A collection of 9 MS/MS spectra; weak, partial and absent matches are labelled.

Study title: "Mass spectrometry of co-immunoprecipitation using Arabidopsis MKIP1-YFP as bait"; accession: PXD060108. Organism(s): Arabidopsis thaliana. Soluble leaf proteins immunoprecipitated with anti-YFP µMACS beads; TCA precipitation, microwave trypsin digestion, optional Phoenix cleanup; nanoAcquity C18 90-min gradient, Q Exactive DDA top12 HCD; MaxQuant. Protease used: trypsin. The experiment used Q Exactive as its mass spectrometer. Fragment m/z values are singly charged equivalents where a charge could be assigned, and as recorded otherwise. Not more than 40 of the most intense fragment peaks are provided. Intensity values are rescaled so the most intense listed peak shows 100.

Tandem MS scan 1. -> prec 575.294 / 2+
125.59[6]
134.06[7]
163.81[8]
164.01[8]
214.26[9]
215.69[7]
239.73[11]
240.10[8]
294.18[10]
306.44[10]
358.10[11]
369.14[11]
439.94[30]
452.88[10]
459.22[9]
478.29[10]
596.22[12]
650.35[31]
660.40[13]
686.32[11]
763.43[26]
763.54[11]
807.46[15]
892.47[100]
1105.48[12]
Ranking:
#1 EQELNELFK, very strong
Mods: none
Cleavages seen: 4 of 8
Identified fragments: b2-H2O (240.10), y2 (294.18), b3-H2O (369.14), y5 (650.35), y6 (763.43), y7 (892.47)

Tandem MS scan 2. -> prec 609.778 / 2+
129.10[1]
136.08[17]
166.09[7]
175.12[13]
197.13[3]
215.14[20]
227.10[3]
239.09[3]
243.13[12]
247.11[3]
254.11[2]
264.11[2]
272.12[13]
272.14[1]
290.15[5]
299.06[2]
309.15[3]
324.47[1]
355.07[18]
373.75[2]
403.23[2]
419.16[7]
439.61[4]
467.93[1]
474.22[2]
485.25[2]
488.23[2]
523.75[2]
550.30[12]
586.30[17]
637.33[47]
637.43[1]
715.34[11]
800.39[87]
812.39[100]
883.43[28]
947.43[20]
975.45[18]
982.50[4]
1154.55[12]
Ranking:
#1 GDVM(+15.99)YSFLDR, very strong
Mods: oxidation on M4
Cleavages seen: 8 of 9
Identified fragments: imm Y (136.08), y1 (175.12), internal-VM(+15.99) (247.11), b3-H2O (254.11), b3 (272.12), y2-H2O (272.14), y2 (290.15), y3 (403.23), b4 (419.16), y7++ (474.22), y8++ (523.75), y4 (550.30), y5 (637.33), y6 (800.39), y7-CH4SO (883.43), y7 (947.43)

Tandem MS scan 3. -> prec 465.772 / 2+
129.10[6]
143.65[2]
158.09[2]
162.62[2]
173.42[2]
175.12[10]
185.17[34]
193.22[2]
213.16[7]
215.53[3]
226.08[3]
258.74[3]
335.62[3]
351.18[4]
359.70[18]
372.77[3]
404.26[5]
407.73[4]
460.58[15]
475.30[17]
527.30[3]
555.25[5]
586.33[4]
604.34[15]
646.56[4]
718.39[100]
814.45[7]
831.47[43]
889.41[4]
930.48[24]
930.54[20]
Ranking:
#1 VLNEATKR, very strong
Mods: none
Cleavages seen: 6 of 7
Identified fragments: y1-NH3 (158.09), y1 (175.12), a2 (185.17), b2 (213.16), y6-NH3++ (351.18), y6++ (359.70), y3 (404.26), y7-NH3++ (407.73), y4 (475.30), y5-H2O (586.33), y5 (604.34), y6 (718.39), y7-NH3 (814.45), y7 (831.47), p (930.54)

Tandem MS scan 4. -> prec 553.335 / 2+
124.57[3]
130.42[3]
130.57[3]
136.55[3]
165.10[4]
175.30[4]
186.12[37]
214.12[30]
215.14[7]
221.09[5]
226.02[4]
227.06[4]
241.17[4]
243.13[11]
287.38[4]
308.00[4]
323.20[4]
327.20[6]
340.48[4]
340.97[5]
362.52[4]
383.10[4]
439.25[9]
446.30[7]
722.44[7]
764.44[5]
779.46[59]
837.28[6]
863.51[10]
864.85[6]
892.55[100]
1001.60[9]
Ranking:
#1 NVLGYISVIK, strong
Mods: none
Cleavages seen: 4 of 9
Identified fragments: a2 (186.12), b2 (214.12), internal-GY (221.09), b3 (327.20), y4 (446.30), y6 (722.44), y7 (779.46), y8 (892.55)

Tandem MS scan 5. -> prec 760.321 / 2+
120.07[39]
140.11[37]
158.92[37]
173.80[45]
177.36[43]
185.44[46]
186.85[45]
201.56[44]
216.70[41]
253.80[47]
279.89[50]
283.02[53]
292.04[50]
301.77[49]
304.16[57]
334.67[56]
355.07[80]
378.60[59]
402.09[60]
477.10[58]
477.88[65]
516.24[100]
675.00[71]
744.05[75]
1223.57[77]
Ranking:
#1 FGVSYDDGYPDER, weak
Identified fragments: b3 (304.16), y4 (516.24)

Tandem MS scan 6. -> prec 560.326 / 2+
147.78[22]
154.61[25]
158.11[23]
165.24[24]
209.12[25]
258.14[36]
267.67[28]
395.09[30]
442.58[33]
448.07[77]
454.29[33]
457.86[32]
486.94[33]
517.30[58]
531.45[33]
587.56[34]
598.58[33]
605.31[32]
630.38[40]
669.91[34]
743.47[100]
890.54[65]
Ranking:
#1 AASFLLLEQK, strong
Mods: none
Cleavages seen: 4 of 9
Identified fragments: y2-NH3 (258.14), y4 (517.30), y5 (630.38), y6 (743.47), y7 (890.54)

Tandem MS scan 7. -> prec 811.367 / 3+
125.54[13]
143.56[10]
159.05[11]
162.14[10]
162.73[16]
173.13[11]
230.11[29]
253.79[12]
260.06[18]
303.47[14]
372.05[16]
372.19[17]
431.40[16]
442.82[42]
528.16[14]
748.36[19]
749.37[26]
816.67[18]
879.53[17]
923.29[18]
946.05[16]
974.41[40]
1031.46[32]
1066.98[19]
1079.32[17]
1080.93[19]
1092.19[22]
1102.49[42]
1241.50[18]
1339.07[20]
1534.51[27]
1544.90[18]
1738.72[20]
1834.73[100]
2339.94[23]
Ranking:
#1 TQAALISDDDTSHAEEPDFNQK, weak
Identified fragments: b2 (230.11), b4 (372.19), y6 (748.36), y17++ (974.41), y16 (1834.73)

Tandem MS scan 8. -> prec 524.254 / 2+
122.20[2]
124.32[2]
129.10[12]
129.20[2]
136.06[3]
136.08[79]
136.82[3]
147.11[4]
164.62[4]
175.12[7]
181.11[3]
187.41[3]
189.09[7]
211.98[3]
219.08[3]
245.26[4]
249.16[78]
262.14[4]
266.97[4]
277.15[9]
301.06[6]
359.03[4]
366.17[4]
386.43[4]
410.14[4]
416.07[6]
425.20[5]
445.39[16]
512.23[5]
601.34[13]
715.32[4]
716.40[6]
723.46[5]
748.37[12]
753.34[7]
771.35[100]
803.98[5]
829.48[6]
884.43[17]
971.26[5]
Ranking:
#1 YLGTTSYDK, very strong
Mods: none
Cleavages seen: 6 of 8
Identified fragments: y1-H2O (129.10), imm Y (136.08), y1 (147.11), internal-TS (189.09), a2 (249.16), y2 (262.14), b2 (277.15), y3 (425.20), y4 (512.23), y7-H2O (753.34), y7 (771.35), y8 (884.43)

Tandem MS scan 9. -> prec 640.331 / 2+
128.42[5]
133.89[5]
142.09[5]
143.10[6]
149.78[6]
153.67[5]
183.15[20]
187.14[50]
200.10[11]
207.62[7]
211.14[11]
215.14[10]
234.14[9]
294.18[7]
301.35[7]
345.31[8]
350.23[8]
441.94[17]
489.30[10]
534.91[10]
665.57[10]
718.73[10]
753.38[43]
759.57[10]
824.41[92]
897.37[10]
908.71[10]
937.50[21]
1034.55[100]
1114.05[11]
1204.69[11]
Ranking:
#1 SSAPLASSPSTFK, strong
Mods: none
Cleavages seen: 5 of 12
Identified fragments: internal-PL-CO (183.15), internal-PL (211.14), y2 (294.18), y7 (753.38), y8 (824.41), y9 (937.50), y10 (1034.55)